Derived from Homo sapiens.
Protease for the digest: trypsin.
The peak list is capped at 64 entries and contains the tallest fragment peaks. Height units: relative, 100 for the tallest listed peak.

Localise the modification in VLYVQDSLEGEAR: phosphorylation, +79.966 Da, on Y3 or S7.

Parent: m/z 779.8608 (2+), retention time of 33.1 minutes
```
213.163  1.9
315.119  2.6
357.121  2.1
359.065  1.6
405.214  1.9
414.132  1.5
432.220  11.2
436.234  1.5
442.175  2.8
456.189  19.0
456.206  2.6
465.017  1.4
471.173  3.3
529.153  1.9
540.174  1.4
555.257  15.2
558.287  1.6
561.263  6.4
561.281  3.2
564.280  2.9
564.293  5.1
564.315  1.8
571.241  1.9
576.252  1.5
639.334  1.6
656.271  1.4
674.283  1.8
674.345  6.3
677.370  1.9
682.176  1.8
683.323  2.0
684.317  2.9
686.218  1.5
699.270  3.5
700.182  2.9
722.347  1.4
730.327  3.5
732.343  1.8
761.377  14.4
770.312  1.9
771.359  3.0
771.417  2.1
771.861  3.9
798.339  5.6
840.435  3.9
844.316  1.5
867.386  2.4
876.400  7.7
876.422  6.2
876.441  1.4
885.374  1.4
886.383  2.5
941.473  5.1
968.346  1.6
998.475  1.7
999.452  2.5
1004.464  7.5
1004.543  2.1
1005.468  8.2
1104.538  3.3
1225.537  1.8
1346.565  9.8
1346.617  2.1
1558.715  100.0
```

It is on Y3, making the peptide VLY(+79.97)VQDSLEGEAR. b3 at 456.189, b4 at 555.257 and y7 at 761.377: consistent with Y3, not with S7.

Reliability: confident
Fragment ions:
1558.715	precursor
456.189	b3
555.257	b4
761.377	y7
432.220	y4
1346.565	y11
1005.468	y9+i
876.400	y8
1004.464	y9
561.263	y5
674.345	y6
798.339	b6
730.327	y12(2+)
683.323	b5
213.163	b2
885.374	b7